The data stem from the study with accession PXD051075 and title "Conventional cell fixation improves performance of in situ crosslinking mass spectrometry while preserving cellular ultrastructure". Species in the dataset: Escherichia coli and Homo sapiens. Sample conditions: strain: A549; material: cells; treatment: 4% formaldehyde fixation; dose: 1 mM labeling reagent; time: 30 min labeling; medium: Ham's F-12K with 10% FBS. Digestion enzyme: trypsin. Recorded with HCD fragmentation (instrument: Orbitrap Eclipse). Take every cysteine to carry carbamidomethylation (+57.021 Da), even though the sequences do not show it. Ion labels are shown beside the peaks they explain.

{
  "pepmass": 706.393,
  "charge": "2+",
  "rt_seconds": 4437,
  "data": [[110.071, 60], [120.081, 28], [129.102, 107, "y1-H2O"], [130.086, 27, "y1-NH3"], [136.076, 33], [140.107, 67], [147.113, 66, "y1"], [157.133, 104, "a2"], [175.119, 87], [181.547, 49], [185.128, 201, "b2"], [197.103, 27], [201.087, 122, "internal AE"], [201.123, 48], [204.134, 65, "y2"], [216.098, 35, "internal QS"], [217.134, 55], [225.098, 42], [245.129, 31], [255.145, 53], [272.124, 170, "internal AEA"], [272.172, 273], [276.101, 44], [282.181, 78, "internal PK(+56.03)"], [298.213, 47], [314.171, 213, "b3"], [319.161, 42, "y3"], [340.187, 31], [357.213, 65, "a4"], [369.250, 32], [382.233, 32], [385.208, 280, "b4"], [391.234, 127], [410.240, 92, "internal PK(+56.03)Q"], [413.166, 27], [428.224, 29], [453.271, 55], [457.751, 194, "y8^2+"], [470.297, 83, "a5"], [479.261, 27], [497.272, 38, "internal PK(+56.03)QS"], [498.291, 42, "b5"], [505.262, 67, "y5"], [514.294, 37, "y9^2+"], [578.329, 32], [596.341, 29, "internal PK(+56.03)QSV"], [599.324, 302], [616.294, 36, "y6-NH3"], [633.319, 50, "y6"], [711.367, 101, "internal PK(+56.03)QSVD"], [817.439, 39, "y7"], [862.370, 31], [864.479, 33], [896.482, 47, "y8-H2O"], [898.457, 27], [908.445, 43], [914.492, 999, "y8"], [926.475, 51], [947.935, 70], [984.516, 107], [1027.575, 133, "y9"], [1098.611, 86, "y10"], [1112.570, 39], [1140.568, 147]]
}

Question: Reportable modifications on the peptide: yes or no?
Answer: Yes, this peptide carries propionylation on K7.

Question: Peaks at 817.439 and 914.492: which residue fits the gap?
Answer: With a residue mass of 97.053, proline (P) matches the gap of 97.053.

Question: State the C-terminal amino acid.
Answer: Lysine, written K.

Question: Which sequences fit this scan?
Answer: LAEALPK(+56.03)QSVDGK
Certainty: 0.90